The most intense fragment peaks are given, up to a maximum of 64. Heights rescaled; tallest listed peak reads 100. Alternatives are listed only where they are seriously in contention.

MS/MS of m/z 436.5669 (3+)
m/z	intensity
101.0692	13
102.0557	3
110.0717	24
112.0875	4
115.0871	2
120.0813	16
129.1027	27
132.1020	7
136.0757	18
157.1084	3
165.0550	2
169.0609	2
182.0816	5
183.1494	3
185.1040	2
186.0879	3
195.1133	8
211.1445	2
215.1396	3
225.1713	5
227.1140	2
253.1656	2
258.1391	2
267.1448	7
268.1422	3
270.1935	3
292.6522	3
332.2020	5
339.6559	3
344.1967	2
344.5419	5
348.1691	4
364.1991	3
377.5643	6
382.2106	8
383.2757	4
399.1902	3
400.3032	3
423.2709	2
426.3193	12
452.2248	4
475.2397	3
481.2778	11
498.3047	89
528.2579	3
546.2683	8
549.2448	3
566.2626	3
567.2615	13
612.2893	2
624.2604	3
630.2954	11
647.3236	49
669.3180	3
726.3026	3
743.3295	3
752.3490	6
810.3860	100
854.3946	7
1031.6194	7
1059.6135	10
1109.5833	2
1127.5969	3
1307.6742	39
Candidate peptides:
- RILDSRDRNY | 0.99
Calculated mass: 1306.6742 Da
Precursor mass error: +3.6 ppm
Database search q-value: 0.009
Source protein: Vang-like protein 1 (VANGL1, Q8TAA9)
Residues: 207-216
Neutral mass: 1306.679 Da
Stretches of unproven order: R1-I2, S5-D7, R8-N9
Assignments:
101.0692	13	unassigned
102.0557	3	unassigned
110.0717	24	unassigned
112.0875	4	imm. R-NH3
115.0871	2	unassigned
120.0813	16	unassigned
129.1027	27	unassigned
132.1020	7	unassigned
136.0757	18	imm. Y
157.1084	3	unassigned
165.0550	2	unassigned
169.0609	2	unassigned
182.0816	5	y(1)
183.1494	3	unassigned
185.1040	2	unassigned
186.0879	3	unassigned
195.1133	8	unassigned
211.1445	2	unassigned
215.1396	3	unassigned
225.1713	5	unassigned
227.1140	2	unassigned
253.1656	2	b(2)-NH3
258.1391	2	unassigned
267.1448	7	unassigned
268.1422	3	unassigned
270.1935	3	b(2)
292.6522	3	unassigned
332.2020	5	unassigned
339.6559	3	unassigned
344.1967	2	unassigned
344.5419	5	unassigned
348.1691	4	unassigned
364.1991	3	unassigned
377.5643	6	unassigned
382.2106	8	unassigned
383.2757	4	b(3)
399.1902	3	unassigned
400.3032	3	unassigned
423.2709	2	unassigned
426.3193	12	unassigned
452.2248	4	y(3)
475.2397	3	unassigned
481.2778	11	b(4)-NH3
498.3047	89	b(4)
528.2579	3	unassigned
546.2683	8	unassigned
549.2448	3	y(4)-H2O
566.2626	3	unassigned
567.2615	13	unassigned
612.2893	2	unassigned
624.2604	3	unassigned
630.2954	11	unassigned
647.3236	49	unassigned
669.3180	3	unassigned
726.3026	3	unassigned
743.3295	3	unassigned
752.3490	6	unassigned
810.3860	100	y(6)
854.3946	7	unassigned
1031.6194	7	unassigned
1059.6135	10	unassigned
1109.5833	2	b(9)-NH3
1127.5969	3	unassigned
1307.6742	39	unassigned

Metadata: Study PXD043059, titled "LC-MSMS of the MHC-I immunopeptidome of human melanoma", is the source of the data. Taxonomy: Homo sapiens. Conditions of this sample: extract: MHC class I immunoprecipitated peptides. The analysis was done without digesting the sample with a protease. Spectrometer: orbitrap.